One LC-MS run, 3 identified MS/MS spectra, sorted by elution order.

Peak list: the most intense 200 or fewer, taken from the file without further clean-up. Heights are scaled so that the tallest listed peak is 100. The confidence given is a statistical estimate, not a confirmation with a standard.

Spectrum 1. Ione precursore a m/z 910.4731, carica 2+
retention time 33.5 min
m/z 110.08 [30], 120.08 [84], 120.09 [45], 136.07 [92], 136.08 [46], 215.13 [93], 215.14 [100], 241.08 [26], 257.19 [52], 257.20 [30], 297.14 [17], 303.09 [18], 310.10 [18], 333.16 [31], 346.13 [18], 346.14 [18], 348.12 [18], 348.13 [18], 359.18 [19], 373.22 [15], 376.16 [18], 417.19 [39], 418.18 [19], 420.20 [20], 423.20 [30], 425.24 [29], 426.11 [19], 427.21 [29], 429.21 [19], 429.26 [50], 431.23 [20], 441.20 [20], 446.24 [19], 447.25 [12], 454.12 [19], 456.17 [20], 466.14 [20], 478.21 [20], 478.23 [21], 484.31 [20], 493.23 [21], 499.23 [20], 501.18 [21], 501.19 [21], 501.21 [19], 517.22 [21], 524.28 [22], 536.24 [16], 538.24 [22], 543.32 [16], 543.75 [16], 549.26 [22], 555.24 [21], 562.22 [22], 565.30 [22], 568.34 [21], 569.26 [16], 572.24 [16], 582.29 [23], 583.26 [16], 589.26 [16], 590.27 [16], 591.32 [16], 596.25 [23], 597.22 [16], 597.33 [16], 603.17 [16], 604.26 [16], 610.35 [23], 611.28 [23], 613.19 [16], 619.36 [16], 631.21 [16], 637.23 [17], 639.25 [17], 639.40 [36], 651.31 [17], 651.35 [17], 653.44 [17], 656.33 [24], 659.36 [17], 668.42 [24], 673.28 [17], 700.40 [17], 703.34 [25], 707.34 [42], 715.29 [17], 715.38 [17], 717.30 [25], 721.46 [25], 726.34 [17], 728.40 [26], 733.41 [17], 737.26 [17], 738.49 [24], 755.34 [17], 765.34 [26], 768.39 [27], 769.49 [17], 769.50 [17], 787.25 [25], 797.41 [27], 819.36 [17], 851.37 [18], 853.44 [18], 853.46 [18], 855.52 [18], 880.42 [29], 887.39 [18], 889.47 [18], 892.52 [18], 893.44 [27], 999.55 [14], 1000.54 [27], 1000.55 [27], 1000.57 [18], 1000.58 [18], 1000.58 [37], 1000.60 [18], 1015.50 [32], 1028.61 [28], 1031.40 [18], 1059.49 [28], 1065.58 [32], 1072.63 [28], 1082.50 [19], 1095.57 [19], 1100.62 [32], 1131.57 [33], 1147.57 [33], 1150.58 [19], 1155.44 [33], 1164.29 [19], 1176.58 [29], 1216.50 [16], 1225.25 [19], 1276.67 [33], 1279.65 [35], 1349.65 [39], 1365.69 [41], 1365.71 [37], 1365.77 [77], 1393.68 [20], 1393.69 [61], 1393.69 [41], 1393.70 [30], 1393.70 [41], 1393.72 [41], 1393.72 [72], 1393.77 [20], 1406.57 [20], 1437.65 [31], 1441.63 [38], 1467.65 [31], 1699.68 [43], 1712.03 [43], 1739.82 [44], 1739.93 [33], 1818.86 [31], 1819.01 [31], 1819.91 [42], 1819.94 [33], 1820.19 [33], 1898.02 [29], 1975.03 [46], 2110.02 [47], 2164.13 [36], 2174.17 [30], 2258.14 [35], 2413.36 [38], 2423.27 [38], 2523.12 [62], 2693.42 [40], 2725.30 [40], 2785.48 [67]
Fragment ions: 215.14: y2, 427.21: y4, 590.27: y5, 1082.50: y9, 568.34: b5, 639.40: b6, 738.49: b7, 1000.55: b9, 565.30: b10++, 1393.70: b12, 721.46: b7-NH3, 1365.71: a12, 1819.91: precursor, 120.08: imm. F, 136.07: imm. Y
Possible sequences:
#1 IQGLRAVFDETYPDPV, probable
Mods: none; Bond coverage: 8 of 15; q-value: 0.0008; Species: Homo sapiens; Stretches of unproven order: I1-R5, F8-D9, P13-D14, P15-V16

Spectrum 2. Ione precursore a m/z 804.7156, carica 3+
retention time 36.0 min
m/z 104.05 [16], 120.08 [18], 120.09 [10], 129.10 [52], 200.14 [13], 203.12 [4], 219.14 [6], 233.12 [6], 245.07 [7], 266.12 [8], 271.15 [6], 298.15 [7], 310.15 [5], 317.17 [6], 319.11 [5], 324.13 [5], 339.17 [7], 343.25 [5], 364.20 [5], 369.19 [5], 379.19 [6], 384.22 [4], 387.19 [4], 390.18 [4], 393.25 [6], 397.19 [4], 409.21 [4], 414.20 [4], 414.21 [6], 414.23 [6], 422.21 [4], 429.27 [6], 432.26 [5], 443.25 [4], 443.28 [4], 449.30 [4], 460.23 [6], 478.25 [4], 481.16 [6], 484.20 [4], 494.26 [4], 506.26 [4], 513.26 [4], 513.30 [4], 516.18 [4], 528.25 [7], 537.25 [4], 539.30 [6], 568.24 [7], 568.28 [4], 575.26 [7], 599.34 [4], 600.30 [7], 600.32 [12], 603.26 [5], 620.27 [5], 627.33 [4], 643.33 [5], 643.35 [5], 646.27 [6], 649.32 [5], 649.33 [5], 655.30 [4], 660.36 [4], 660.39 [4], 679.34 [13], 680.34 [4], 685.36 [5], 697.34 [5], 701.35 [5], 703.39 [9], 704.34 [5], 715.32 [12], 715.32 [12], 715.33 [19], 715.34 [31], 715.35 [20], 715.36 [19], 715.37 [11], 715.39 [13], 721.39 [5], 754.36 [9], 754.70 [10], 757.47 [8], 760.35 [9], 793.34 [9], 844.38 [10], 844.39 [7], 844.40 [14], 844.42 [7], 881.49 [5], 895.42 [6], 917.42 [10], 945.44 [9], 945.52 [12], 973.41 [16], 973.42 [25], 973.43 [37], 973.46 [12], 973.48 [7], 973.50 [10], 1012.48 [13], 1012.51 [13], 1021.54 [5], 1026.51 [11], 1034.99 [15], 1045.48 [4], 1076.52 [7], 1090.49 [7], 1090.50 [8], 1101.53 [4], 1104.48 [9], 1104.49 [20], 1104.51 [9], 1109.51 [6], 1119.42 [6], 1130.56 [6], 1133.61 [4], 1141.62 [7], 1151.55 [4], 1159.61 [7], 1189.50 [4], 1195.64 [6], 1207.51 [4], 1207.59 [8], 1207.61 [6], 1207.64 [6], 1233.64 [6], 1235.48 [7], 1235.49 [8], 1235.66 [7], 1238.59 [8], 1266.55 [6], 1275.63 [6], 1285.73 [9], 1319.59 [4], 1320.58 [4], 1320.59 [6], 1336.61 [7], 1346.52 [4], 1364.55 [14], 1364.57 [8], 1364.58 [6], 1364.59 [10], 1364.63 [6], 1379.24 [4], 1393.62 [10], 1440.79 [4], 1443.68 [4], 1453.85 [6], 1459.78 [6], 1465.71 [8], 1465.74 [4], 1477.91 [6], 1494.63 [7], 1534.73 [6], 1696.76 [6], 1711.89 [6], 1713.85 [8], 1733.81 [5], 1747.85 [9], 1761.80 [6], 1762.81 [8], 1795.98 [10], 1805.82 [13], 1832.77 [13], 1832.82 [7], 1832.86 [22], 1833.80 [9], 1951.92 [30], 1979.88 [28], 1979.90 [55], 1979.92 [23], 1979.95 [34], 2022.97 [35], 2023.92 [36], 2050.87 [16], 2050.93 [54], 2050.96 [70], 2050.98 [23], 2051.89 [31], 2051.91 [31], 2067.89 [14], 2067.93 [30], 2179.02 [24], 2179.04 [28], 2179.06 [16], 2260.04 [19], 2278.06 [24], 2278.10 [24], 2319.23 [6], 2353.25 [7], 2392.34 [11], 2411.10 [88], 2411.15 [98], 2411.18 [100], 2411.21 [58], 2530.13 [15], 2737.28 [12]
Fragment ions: 233.12: y2, 432.26: y4, 414.21: b4, 600.30: b6, 715.33: b7, 844.38: b8, 973.42: b9, 1104.48: b10, 1235.49: b11, 1364.55: b12, 1762.81: b15, 1833.80: b16, 917.42: b16++, 2051.89: b18, 1090.50: b19++, 414.23: y4-H2O, 317.17: y6-NH3++, 1159.61: y10-H2O, 2067.93: y18-H2O, 310.15: b3-NH3, 397.19: b4-NH3, 697.34: b7-H2O, 1346.52: b12-H2O, 1207.51: a11, 1805.82: a16, 2023.92: a18, 104.05: imm. M, 120.08: imm. F
Possible sequences:
#1 (+42.01)-ARGSVSDEEMMELREAFAKVD, probable
Mods: acetylation on the N-terminus; Bond coverage: 13 of 20; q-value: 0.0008; Species: Homo sapiens; Stretches of unproven order: A1-S4, V5-S6, L13-E15, V20-D21

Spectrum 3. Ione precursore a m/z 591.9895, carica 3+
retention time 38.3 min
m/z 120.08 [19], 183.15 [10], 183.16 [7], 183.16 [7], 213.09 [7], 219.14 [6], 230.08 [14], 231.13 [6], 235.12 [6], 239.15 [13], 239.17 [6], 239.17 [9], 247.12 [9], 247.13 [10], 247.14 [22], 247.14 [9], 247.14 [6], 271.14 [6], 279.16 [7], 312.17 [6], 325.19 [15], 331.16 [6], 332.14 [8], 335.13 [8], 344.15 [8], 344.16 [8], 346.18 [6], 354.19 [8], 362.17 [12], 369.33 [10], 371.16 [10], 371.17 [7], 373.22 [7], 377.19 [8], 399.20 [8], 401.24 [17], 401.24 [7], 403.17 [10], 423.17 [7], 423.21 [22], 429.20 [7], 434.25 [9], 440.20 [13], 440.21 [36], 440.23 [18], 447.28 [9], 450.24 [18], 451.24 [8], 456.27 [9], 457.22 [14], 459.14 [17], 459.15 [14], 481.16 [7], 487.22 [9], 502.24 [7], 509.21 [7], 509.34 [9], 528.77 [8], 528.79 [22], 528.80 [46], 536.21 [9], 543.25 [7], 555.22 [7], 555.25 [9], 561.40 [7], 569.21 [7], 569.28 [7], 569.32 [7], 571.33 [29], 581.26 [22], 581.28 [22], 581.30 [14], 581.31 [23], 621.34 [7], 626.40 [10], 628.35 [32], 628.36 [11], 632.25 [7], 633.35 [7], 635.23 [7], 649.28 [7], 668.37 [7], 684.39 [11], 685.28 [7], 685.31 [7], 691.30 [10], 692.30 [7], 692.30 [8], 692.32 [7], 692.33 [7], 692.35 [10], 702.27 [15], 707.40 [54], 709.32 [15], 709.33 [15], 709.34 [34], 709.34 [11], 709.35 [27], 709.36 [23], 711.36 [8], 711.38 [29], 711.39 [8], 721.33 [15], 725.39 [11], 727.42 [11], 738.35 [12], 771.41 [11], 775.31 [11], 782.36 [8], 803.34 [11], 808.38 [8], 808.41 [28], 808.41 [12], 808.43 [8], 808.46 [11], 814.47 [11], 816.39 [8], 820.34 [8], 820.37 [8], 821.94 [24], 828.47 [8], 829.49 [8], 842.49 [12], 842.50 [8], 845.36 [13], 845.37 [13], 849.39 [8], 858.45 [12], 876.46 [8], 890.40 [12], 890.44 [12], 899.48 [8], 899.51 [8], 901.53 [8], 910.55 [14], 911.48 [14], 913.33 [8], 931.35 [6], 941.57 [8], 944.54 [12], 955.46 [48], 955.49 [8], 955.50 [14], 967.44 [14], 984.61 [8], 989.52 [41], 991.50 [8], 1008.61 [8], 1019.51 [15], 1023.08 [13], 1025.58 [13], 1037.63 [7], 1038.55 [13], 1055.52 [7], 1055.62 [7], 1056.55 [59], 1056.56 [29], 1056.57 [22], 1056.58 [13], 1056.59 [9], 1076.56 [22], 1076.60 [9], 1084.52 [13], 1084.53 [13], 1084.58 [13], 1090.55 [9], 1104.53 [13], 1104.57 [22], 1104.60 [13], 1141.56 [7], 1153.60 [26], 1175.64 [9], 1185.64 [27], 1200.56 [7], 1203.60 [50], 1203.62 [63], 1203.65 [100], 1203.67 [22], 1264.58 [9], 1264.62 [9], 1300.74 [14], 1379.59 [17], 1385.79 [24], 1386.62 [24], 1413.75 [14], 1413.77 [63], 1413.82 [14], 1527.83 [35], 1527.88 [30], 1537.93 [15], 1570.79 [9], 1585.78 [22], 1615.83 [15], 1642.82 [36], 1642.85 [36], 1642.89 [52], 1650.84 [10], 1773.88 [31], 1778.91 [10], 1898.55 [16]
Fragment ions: 247.14: y2, 571.33: y5, 628.35: b5, 842.49: b7, 941.57: b8, 1056.57: b9, 528.79: b9++, 1203.65: b10, 1300.74: b11, 1413.77: b12, 707.40: b12++, 1527.83: b13, 1642.85: b14, 821.94: b14++, 344.15: y3-NH3, 457.22: y4-NH3, 816.39: y7-NH3, 711.38: b6-H2O, 1038.55: b9-H2O, 1185.64: b10-H2O, 1385.79: a12, 325.19: int. PIN, 362.17: int. VDF, 440.23: int. PIND, 120.08: imm. F
Possible sequences:
#1 RDKLDTLVDFPINDL, secure
Mods: none; Bond coverage: 9 of 14; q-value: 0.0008; Species: Homo sapiens; Stretches of unproven order: R1-D5, T6-L7

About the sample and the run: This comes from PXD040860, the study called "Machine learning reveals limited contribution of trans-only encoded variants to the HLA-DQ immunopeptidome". This one is from Homo sapiens. Conditions of this sample: run type: fraction series; strain: IHW09063; material: HLA-homozygous B lymphoblastoid cells; medium: RPMI with 15% fetal bovine serum and sodium pyruvate; extract: HLA-DQ-bound peptides (SPVL3 antibody affinity eluate); fraction: RP-HPLC fraction 25. The peptides went into the measurement without being digested by a protease. Mass spectrometer used: TripleTOF 5600.